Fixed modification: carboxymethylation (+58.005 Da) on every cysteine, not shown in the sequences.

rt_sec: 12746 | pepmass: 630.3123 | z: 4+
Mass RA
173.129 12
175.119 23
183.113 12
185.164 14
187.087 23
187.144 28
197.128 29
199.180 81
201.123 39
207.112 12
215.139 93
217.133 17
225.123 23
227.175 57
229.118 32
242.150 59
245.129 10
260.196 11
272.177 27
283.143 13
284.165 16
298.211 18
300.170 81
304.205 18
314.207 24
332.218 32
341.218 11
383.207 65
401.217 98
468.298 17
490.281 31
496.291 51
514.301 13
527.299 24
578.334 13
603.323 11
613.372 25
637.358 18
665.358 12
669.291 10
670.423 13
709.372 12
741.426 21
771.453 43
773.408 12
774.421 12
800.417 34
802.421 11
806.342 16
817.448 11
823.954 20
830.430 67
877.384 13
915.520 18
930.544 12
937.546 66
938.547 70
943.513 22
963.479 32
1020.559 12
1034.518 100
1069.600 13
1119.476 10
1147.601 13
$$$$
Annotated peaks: {"197.128": "y3++ +FVK", "669.291": "y5 +CD", "806.342": "y6 +H", "877.384": "y7 +A", "1119.476": "y9 +NQ", "490.281": "b4", "773.408": "b6 +PW", "830.430": "b7 +G", "943.513": "b8 +I", "915.520": "a8"}
Putative peptide: GRLYPWGIVEVENQAHCDFVK (confidence 0.90)
Modifications: only the fixed ones; Theoretical neutral mass: 2517.2111 Da; Precursor mass error: +3.6 ppm; Bond coverage: 9 of 20; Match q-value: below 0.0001; Order taken from the database: G1-Y4, P5-W6, V9-E12, N13-Q14, C17-D18, F19-K21

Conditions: The study covers Callithrix jacchus and Mus musculus. Digestion: trypsin. Instrument: Q Exactive HF-X; fragmentation: HCD.